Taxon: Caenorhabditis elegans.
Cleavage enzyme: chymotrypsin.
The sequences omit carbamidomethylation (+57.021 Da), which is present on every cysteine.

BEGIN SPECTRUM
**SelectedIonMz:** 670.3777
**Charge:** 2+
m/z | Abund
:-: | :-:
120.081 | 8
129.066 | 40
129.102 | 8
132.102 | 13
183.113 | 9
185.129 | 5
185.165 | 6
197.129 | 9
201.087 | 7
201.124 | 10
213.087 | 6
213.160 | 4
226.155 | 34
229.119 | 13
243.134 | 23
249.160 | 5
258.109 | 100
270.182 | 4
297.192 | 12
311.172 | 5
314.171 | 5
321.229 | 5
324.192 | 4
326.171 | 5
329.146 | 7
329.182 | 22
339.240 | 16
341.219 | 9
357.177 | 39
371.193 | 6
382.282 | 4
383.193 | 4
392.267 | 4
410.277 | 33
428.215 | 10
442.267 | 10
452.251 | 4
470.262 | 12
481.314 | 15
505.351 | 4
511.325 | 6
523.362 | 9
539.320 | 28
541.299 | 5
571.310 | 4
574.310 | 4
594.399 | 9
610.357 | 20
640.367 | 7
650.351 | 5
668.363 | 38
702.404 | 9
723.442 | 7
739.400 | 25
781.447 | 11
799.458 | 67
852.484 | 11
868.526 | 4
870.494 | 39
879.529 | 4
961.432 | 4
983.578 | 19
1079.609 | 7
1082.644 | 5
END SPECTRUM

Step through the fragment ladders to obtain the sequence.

For the precursor at m/z 670.3777 in charge state 2+, the neutral mass is 1338.741 Da.

In the y series, reading runs from the C-terminus and begins at water plus a proton (19.018):
y1 132.102: +113.084 = L/I
y? 574.310: +442.208 = a stretch that the mass alone does not identify
y? 702.404: +128.094 = K
y? 799.458: +97.054 = P
y? 870.494: +71.036 = A
y? 983.578: +113.084 = L/I
y? 1082.644: +99.066 = V
Beyond the last y ion, up to the whole peptide (MH+): 257.10 = perhaps A + W, or E + Q (order unknown)

Take a proton (1.007) as the start and read the b series from the N-terminus:
b? 129.066: +128.059 = perhaps Q, or A + G (order unknown)
b? 258.109: +129.043 = E
b? 357.177: +99.068 = V
b? 470.262: +113.085 = L/I
b? 541.299: +71.037 = A
b? 879.529: +338.230 = a stretch that the mass alone does not identify
b? 1079.609: +200.080 = perhaps A + E (order unknown)
Spacing between the final b ion and MH+ minus water: 242.13 = perhaps E + L/I, or K + N (order unknown)

The complement of y 574.310 lies 113.08 from b 879.529: L/I
The complement of y 132.102 lies 129.04 from b 1079.609: E

What the steps support is <gap 128.059>EVLAPKL<gap 200.080>EL; they leave the rest open. Leu and Ile weigh the same, so both are written L.

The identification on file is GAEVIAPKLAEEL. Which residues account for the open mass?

128.059 Da is GA, whose residues add up to 128.059.
200.080 Da is AE, whose residues add up to 200.080.
The peptide's calculated mass is 1338.739 Da.

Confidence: 0.99
Assigned peaks:
132.102  y1
574.310  y5
702.404  y6
799.458  y7
870.494  y8
983.578  y9
1082.644  y10
129.066  b2
258.109  b3
357.177  b4
470.262  b5
541.299  b6
879.529  b9
1079.609  b11
243.134  y2-18
781.447  y7-18
852.484  y8-18
452.251  b5-18
329.182  a4
442.267  a5
185.129  internal-IA
185.165  internal-VI-28
201.087  internal-AE
201.124  internal-EV-28
213.160  internal-VI
226.155  internal-PK
229.119  internal-EV
297.192  internal-APK
314.171  internal-LAE
339.240  internal-PKL
410.277  internal-IAPK
539.320  internal-PKLAE
668.363  internal-PKLAEE